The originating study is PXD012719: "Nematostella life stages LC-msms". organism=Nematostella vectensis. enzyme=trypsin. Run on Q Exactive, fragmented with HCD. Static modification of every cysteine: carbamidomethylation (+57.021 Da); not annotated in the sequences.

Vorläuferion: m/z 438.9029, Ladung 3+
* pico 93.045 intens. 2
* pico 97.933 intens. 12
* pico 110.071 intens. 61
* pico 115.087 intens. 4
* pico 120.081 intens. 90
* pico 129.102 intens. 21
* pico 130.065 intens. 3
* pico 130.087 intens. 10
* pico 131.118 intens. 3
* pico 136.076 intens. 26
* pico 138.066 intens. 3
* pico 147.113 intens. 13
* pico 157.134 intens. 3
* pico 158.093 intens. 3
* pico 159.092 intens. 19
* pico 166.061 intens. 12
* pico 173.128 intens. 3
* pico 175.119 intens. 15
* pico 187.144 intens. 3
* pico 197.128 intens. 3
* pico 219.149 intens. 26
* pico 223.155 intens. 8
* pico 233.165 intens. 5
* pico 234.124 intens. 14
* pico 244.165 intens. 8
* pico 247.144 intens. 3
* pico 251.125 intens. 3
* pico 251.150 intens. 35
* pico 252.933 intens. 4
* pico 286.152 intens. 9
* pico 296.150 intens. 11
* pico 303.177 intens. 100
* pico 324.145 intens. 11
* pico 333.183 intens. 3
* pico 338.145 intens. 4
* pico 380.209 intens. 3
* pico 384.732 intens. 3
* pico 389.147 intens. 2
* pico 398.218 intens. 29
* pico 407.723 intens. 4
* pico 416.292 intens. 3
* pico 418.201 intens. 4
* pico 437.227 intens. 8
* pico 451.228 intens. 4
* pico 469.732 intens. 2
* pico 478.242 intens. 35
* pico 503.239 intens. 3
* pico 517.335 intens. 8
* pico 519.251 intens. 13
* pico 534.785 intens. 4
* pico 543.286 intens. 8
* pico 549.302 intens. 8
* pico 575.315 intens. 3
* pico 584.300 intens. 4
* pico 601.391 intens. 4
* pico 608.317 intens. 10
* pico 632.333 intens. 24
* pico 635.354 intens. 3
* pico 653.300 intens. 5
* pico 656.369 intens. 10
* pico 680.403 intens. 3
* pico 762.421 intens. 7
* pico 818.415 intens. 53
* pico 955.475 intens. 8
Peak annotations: y2 at 303.177 | immonium F at 120.081 | immonium H at 110.071 | y6 at 818.415 | int. LH at 251.150 | y7²⁺ at 478.242 | int. FLH at 398.218 | a2 at 219.149 | y5 at 632.333 | immonium W at 159.092 | y1 at 175.119 | y4 at 519.251 | int. HW-CO at 296.150 | int. HW at 324.145 | y9²⁺ at 608.317 | y2-NH3 at 286.152 | y7 at 955.475 | int. LHW at 437.227 | int. LH-CO at 223.155 | y3 at 418.201 | int. FLHW at 584.300 | y8²⁺ at 534.785 | y4-H2O²⁺ at 251.125 | b2 at 247.144 | b5-H2O²⁺ at 333.183 | y1-NH3 at 158.093 | y7-NH3²⁺ at 469.732
Potential peptides:
#1 VFLHWLTDQR, probability 99%
Mods: none | Calculated mass: 1313.6881 Da | Mass error: -0.9 ppm | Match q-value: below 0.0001 | Species: Nematostella vectensis | Neutral mass: 1313.687 Da | Residues whose order the peaks leave open: none